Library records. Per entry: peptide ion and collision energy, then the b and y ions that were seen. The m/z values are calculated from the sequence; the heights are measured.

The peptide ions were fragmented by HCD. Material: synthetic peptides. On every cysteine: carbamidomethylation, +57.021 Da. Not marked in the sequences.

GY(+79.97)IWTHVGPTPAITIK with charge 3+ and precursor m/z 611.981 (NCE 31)
(996.609 180) y10
(994.418 160) b8
(937.397 40) b7
(897.540 589) y9
(840.519 250) y8
(838.328 130) b6
(767.443 250) y14^2
(743.466 50) y7
(710.901 300) y13^2
(642.419 519) y6
(617.861 140) y12^2
(600.222 40) b4
(567.338 210) y11^2
(545.366 30) y5
(497.713 30) b8^2
(474.329 40) y4
(420.763 90) y8^2
(419.668 240) b6^2
(414.142 260) b3
(361.245 150) y3
(321.713 160) y6^2
(301.058 999) b2
(260.197 100) y2
(147.113 200) y1

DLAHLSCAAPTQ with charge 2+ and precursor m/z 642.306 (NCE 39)
(939.435 210) b9
(868.398 380) b8
(797.361 230) b7
(637.330 270) b6
(550.298 559) b5
(470.221 20) b9^2
(437.214 919) b4
(434.703 30) b8^2
(416.214 60) y4
(399.184 20) b7^2
(345.177 839) y3
(300.155 30) b3
(248.124 829) y2
(229.118 70) b2
(147.076 999) y1

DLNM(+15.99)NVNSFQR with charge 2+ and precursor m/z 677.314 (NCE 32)
(1125.511 120) y9
(1011.468 170) y8
(864.432 519) y7
(750.389 380) y6
(703.308 50) b6
(651.321 999) y5
(563.259 100) y9^2
(537.278 260) y4
(490.197 70) b4
(450.246 140) y3
(343.161 140) b3
(303.178 160) y2
(229.118 150) b2
(175.119 230) y1

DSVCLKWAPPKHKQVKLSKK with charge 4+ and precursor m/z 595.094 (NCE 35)
(1095.700 50) y9
(960.461 100) b8
(958.641 70) y8
(902.059 80) y15^2
(889.424 70) b7
(838.012 190) y14^2
(830.546 100) y7
(744.972 200) y13^2
(744.421 50) b19^3
(725.770 170) y18^3
(709.454 999) y12^2
(703.344 50) b6
(702.487 60) y6
(692.747 270) y17^3
(660.927 529) y11^2
(612.401 70) y10^2
(603.419 70) y5
(601.709 60) y15^3
(577.787 50) b10^2
(575.249 90) b5
(559.010 30) y14^3
(548.353 240) y9^2
(529.260 30) b9^2
(480.734 30) b8^2
(479.824 50) y8^2
(475.324 140) y4
(473.305 330) y12^3
(462.165 110) b4
(445.215 20) b7^2
(440.954 50) y11^3
(362.240 160) y3
(302.135 50) b3
(275.208 160) y2
(203.066 300) b2
(159.113 130) y4^3
(147.113 749) y1